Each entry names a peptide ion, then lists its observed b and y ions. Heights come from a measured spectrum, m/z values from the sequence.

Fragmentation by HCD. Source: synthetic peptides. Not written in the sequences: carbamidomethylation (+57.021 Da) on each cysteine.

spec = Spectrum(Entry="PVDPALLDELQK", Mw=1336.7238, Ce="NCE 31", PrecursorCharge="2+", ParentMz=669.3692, peakList={147.113: (158, "y1"), 197.128: (453, "b2"), 275.171: (83, "y2"), 312.155: (999, "b3"), 388.255: (51, "y3"), 409.208: (33, "b4"), 480.245: (72, "b5"), 513.795: (138, "y9^2"), 517.298: (128, "y4"), 571.309: (82, "y10^2"), 593.329: (92, "b6"), 632.325: (137, "y5"), 706.413: (28, "b7"), 745.409: (217, "y6"), 821.440: (51, "b8"), 858.493: (135, "y7"), 929.530: (101, "y8"), 950.483: (58, "b9"), 1026.583: (740, "y9"), 1141.610: (459, "y10"), 1240.678: (82, "y11")})

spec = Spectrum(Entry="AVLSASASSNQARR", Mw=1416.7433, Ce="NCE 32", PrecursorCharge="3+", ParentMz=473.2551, peakList={171.113: (165, "b2"), 175.119: (57, "y1"), 284.197: (21, "b3"), 366.199: (11, "y6^2"), 371.229: (9, "b4"), 409.715: (24, "y7^2"), 445.234: (66, "y8^2"), 488.750: (197, "y9^2"), 524.268: (237, "y10^2"), 530.316: (3, "y4"), 567.784: (750, "y11^2"), 600.335: (3, "b7"), 624.326: (999, "y12^2"), 673.860: (22, "y13^2"), 731.391: (8, "y6"), 818.423: (10, "y7"), 976.492: (5, "y9")})

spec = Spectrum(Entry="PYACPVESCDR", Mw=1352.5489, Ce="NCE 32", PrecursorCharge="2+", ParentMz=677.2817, peakList={175.119: (206, "y1"), 261.123: (367, "b2"), 332.160: (337, "b3"), 431.690: (51, "y7^2"), 492.191: (154, "b4"), 511.705: (47, "y8^2"), 537.209: (57, "y4"), 666.251: (76, "y5"), 765.320: (52, "y6"), 862.372: (999, "y7"), 1022.403: (340, "y8"), 1093.440: (622, "y9"), 1256.503: (183, "y10")})

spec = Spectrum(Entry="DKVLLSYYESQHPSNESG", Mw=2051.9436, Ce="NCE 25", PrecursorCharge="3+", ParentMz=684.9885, peakList={163.071: (536, "y2"), 244.129: (115, "b2"), 343.198: (109, "b3"), 428.183: (45, "y8^2"), 456.282: (77, "b4"), 491.766: (55, "b8^2"), 556.287: (41, "b9^2"), 569.366: (180, "b5"), 656.398: (138, "b6"), 732.362: (62, "b12^2"), 819.461: (253, "b7"), 824.404: (52, "b14^2"), 881.426: (234, "b15^2"), 945.947: (999, "b16^2"), 982.524: (62, "b8"), 1071.434: (57, "y10")})

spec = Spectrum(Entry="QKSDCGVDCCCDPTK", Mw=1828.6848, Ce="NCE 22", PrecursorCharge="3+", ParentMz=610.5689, peakList={147.113: (122, "y1"), 248.160: (36, "y2"), 310.129: (30, "b5^2"), 338.640: (40, "b6^2"), 345.213: (454, "y3"), 388.174: (459, "b7^2"), 390.654: (53, "y6^2"), 445.687: (465, "b8^2"), 459.220: (32, "b4"), 460.240: (171, "y4"), 470.670: (351, "y7^2"), 525.703: (163, "b9^2"), 528.183: (887, "y8^2"), 577.717: (96, "y9^2"), 605.718: (56, "b10^2"), 606.228: (155, "y10^2"), 619.250: (44, "b5"), 620.271: (395, "y5"), 676.272: (236, "b6"), 685.733: (37, "b11^2"), 686.243: (110, "y11^2"), 743.247: (381, "b12^2"), 743.757: (202, "y12^2"), 775.340: (258, "b7"), 780.302: (558, "y6"), 787.273: (52, "y13^2"), 842.297: (98, "b14^2"), 890.367: (116, "b8"), 940.332: (411, "y7"), 1055.359: (999, "y8")})

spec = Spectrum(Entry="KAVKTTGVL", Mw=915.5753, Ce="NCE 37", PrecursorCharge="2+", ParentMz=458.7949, peakList={132.102: (999, "y1"), 200.139: (125, "b2"), 231.170: (165, "y2"), 288.192: (21, "y3"), 299.208: (395, "b3"), 315.203: (13, "b6^2"), 343.713: (23, "b7^2"), 393.248: (22, "b8^2"), 427.303: (257, "b4"), 490.287: (40, "y5"), 528.350: (88, "b5"), 618.382: (196, "y6"), 629.398: (605, "b6"), 686.420: (410, "b7"), 717.451: (144, "y7"), 785.488: (265, "b8"), 788.488: (148, "y8")})

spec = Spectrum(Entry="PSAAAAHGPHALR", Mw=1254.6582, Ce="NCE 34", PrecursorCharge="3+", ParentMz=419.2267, peakList={175.119: (263, "y1"), 185.092: (224, "b2"), 248.653: (69, "y4^2"), 256.129: (87, "b3"), 288.203: (42, "y2"), 325.690: (100, "y6^2"), 327.166: (47, "b4"), 359.240: (127, "y3"), 394.220: (586, "y7^2"), 429.738: (242, "y8^2"), 465.257: (198, "y9^2"), 496.299: (75, "y4"), 500.775: (263, "y10^2"), 536.294: (321, "y11^2"), 541.281: (55, "b12^2"), 579.810: (436, "y12^2"), 593.352: (399, "y5"), 650.373: (999, "y6"), 787.432: (392, "y7"), 858.469: (220, "y8"), 929.506: (83, "y9")})

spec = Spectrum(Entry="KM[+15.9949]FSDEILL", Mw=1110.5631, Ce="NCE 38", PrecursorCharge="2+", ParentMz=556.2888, peakList={132.102: (683, "y1"), 245.186: (699, "y2"), 276.138: (85, "b2"), 423.206: (120, "b3"), 510.238: (80, "b4"), 625.265: (363, "b5"), 754.308: (999, "b6"), 867.392: (694, "b7")})

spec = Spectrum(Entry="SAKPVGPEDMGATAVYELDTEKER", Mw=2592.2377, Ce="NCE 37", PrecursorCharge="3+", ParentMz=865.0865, peakList={159.076: (101, "b2"), 175.119: (613, "y1"), 242.150: (99, "b5^2"), 287.171: (74, "b3"), 304.162: (104, "y2"), 331.677: (76, "y5^2"), 384.224: (76, "b4"), 432.257: (223, "y3"), 445.733: (74, "y7^2"), 483.293: (156, "b5"), 510.254: (48, "y8^2"), 540.314: (112, "b6"), 561.299: (109, "y4"), 591.786: (127, "y9^2"), 662.347: (914, "y5"), 777.374: (514, "y6"), 881.436: (180, "b9"), 890.458: (693, "y7"), 1012.477: (86, "b10"), 1019.500: (570, "y8"), 1069.498: (86, "b11"), 1140.535: (100, "b12"), 1182.564: (999, "y9"), 1281.632: (330, "y10"), 1312.620: (118, "b14"), 1352.669: (331, "y11"), 1411.689: (60, "b15"), 1453.717: (252, "y12"), 1581.776: (206, "y14")})

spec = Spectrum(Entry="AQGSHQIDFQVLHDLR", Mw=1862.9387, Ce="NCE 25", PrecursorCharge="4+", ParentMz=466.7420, peakList={175.119: (9, "y1"), 200.103: (140, "b2"), 241.111: (4, "b5^2"), 257.124: (6, "b3"), 270.648: (48, "y4^2"), 288.203: (173, "y2"), 305.141: (10, "b6^2"), 327.190: (41, "y5^2"), 343.194: (4, "y8^3"), 361.683: (2, "b7^2"), 376.724: (20, "y6^2"), 381.537: (2, "y9^3"), 403.230: (43, "y3"), 419.196: (3, "b8^2"), 419.231: (1, "y10^3"), 440.754: (20, "y7^2"), 461.917: (7, "y11^3"), 481.215: (10, "b5"), 507.604: (116, "y12^3"), 514.288: (89, "y8^2"), 526.255: (2, "b14^3"), 536.615: (37, "y13^3"), 540.289: (151, "y4"), 555.622: (999, "y14^3"), 556.760: (13, "b10^2"), 571.801: (100, "y9^2"), 598.308: (57, "y15^3"), 606.294: (3, "b11^2"), 609.274: (6, "b6"), 628.343: (70, "y10^2"), 653.373: (93, "y5"), 692.373: (45, "y11^2"), 722.358: (2, "b7"), 752.441: (46, "y6"), 760.902: (5, "y12^2"), 832.929: (1, "y14^2"), 837.385: (3, "b8"), 880.500: (6, "y7"), 984.453: (2, "b9"), 1027.568: (1, "y8"), 1112.512: (2, "b10"), 1142.595: (5, "y9")})

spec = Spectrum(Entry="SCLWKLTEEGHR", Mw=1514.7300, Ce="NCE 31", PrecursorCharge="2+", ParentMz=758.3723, peakList={175.119: (219, "y1"), 248.070: (617, "b2"), 312.178: (37, "y2"), 361.154: (688, "b3"), 369.199: (210, "y3"), 485.259: (122, "y8^2"), 498.242: (185, "y4"), 547.233: (224, "b4"), 578.299: (209, "y9^2"), 627.284: (162, "y5"), 634.841: (141, "y10^2"), 675.328: (34, "b5"), 714.856: (92, "y11^2"), 728.332: (683, "y6"), 788.412: (160, "b6"), 841.416: (999, "y7"), 889.460: (37, "b7"), 969.511: (779, "y8"), 1018.503: (29, "b8"), 1147.545: (20, "b9"), 1155.591: (458, "y9"), 1204.567: (9, "b10"), 1268.675: (143, "y10"), 1341.626: (45, "b11")})

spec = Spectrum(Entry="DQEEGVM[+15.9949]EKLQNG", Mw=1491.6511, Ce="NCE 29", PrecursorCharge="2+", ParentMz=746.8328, peakList={190.082: (193, "y2"), 244.093: (999, "b2"), 318.141: (98, "y3"), 373.135: (442, "b3"), 431.225: (62, "y4"), 559.320: (107, "y5"), 588.266: (70, "b10^2"), 625.290: (256, "y11^2"), 835.398: (400, "y7"), 934.466: (82, "y8"), 991.488: (340, "y9"), 1062.441: (93, "b9"), 1120.530: (194, "y10"), 1175.525: (170, "b10"), 1249.573: (237, "y11")})

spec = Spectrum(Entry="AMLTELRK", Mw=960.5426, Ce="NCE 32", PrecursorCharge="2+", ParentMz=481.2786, peakList={147.113: (60, "y1"), 203.085: (584, "b2"), 273.174: (7, "y4^2"), 303.214: (36, "y2"), 316.169: (56, "b3"), 323.698: (89, "y5^2"), 380.240: (351, "y6^2"), 416.298: (239, "y3"), 445.760: (166, "y7^2"), 545.341: (270, "y4"), 646.388: (999, "y5"), 759.472: (970, "y6"), 815.444: (24, "b7"), 890.513: (45, "y7")})

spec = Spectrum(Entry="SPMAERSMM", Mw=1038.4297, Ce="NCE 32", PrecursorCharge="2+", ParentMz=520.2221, peakList={150.058: (137, "y1"), 185.092: (245, "b2"), 281.099: (12, "y2"), 316.133: (42, "b3"), 336.660: (13, "b6^2"), 380.176: (49, "b7^2"), 387.170: (25, "b4"), 476.706: (420, "y8^2"), 524.232: (82, "y4"), 653.275: (276, "y5"), 672.313: (16, "b6"), 724.312: (999, "y6"), 759.345: (46, "b7"), 855.352: (939, "y7"), 890.386: (48, "b8"), 952.405: (79, "y8")})